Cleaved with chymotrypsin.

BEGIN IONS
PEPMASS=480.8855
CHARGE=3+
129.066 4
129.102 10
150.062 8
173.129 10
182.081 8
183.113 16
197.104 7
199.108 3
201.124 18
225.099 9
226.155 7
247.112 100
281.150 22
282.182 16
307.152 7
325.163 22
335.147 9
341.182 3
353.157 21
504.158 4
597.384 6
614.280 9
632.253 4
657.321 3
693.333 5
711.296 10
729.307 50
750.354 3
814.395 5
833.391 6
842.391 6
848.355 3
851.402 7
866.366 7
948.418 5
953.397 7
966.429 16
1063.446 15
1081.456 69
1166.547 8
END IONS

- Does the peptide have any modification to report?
  No, nothing to report.

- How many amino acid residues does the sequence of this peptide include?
  Length: 14 residues.

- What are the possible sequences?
  GASHPKDGTDDIPM
Estimated probability: 0.99

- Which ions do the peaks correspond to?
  {"247.112": "y2", "129.066": "b2", "353.157": "b4", "693.333": "b7", "750.354": "b8", "851.402": "b9", "966.429": "b10", "1081.456": "b11", "335.147": "b4-18", "833.391": "b9-18", "948.418": "b10-18", "1063.446": "b11-18", "325.163": "a4", "197.104": "int. SH-28", "225.099": "int. SH", "226.155": "int. PK", "341.182": "int. PKD", "614.280": "int. PKDGTD"}

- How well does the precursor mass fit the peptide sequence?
  The calculated m/z comes out at 480.8856, for an error of -0.3 ppm.

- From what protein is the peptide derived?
  Elongation factor Ts, mitochondrial (tsfm-1, Q20819), residues 192 to 205.

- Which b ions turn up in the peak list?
  b2, b4, b7, b8, b9, b10 and b11.

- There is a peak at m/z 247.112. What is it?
  mz=247.112; ion=y2; description=the last 2 residues (PM), charge 1+